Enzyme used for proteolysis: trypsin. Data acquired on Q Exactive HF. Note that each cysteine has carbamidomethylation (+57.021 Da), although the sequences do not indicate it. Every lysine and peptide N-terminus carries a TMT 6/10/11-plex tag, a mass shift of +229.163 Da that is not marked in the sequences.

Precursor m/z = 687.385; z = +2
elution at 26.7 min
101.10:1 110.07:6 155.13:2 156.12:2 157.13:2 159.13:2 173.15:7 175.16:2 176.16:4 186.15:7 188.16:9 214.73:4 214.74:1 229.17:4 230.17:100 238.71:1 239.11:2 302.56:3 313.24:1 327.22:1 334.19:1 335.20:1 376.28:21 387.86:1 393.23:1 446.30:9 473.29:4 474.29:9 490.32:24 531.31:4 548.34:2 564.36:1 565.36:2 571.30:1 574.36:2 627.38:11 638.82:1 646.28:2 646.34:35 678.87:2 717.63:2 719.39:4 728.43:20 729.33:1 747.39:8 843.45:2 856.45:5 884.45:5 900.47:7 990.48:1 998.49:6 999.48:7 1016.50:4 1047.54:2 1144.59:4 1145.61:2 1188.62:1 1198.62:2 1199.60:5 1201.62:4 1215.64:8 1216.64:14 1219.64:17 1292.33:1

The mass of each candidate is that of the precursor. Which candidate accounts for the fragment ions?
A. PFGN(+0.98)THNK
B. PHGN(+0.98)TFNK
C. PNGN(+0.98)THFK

Choice A, PFGN(+0.98)THNK.

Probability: 0.99
Identified fragments:
mz,ion
110.07,H immonium
230.17,whole tag
239.11,internal TH
327.22,b1
376.28,y1
446.30,a2
473.29,y2-NH3
474.29,b2
490.32,y2
531.31,b3
627.38,y3
646.34,b4
678.87,parent-NH3 2+
719.39,a5
728.43,y4
747.39,b5
843.45,y5
856.45,a6
884.45,b6
900.47,y6
998.49,b7
1047.54,y7